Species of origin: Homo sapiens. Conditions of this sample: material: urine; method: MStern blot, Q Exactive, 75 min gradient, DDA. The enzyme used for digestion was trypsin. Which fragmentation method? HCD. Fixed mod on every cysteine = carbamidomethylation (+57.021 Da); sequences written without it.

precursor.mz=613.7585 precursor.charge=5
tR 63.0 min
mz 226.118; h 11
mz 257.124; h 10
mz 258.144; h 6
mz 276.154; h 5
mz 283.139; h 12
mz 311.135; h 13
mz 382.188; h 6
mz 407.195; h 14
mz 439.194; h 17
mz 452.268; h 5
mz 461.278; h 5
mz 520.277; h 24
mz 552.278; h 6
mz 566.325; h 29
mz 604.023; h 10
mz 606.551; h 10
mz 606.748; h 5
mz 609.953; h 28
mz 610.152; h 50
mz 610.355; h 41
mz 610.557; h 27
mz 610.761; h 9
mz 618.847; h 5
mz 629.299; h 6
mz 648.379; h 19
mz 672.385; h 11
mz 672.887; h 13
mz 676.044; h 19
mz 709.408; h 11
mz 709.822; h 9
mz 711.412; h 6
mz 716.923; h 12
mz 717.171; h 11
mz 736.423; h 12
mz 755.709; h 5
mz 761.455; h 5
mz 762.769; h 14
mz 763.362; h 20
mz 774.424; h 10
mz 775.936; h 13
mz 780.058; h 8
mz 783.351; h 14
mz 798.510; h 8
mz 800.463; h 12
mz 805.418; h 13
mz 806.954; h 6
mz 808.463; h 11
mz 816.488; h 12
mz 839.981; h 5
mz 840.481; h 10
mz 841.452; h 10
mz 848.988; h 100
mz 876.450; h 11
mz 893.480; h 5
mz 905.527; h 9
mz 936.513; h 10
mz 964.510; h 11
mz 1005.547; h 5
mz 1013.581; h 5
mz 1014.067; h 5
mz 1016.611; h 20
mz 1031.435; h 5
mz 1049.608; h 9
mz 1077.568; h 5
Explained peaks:
276.154: y2
407.195: y3
520.277: y4
648.379: y5
761.455: y6
672.385: y11 2+
736.423: y12 2+
800.463: y13 2+
848.988: y14 2+
566.325: y14 3+
905.527: y15 2+
604.023: y15 3+
676.044: y17 3+
258.144: y2-H2O
839.981: y14-H2O 2+
840.481: y14-NH3 2+
311.135: b4-H2O
439.194: b5-H2O
552.278: b6-H2O
808.463: b8-H2O
461.278: b9-H2O 2+
618.847: b12-H2O 2+
609.953: prec-H2O 5+
610.152: prec-NH3 5+
226.118: internal-PQ
257.124: internal-GAQ
610.355: prec-NH3 5+ isotope
610.557: prec-NH3 5+ 2nd isotope
610.761: prec-NH3 5+ 3rd isotope
672.887: y11 2+ isotope
Sequence: EAGAQLKKLVDTLPQKPRESIIKLMEK via the M+1 peak
P(correct): 0.90
Modifications: none
Calculated mass: 3062.7526 Da
Intensity explained: 63%
Protein's organism: Homo sapiens
Neutral mass: 3063.756 Da (M+1 peak)
Residues whose order the peaks leave open: E1-V10, D11-T12, P17-I21, E26-K27